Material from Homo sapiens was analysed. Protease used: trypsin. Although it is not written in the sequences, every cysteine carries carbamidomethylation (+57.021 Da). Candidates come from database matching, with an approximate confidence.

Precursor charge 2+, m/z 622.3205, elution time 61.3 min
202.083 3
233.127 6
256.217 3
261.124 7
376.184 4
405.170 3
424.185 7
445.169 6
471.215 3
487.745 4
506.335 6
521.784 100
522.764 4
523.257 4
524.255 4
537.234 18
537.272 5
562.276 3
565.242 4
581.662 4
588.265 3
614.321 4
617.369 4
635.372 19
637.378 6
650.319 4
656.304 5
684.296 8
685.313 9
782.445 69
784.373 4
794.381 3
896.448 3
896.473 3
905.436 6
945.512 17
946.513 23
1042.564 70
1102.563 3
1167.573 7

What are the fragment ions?
y4 506.335
y5 635.372
y6 782.445
y7 945.512
y8 1042.564
y8²⁺ 521.784
b2 202.083
y5-H2O 617.369
b4-NH3 445.169
int PY-CO 233.127
int PY 261.124
int FEF 424.185
int FEFV 523.257
int PYFE 537.234

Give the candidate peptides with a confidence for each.
SNPYFEFVLK [0.99]

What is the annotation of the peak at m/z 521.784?
The annotation at m/z 521.784 is y8²⁺, which stands for the last 8 residues (PYFEFVLK), charge 2+.

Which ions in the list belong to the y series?
y4, y5, y6, y7 and y8.

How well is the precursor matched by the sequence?
With a calculated m/z of 622.3215, the error comes to -1.6 ppm.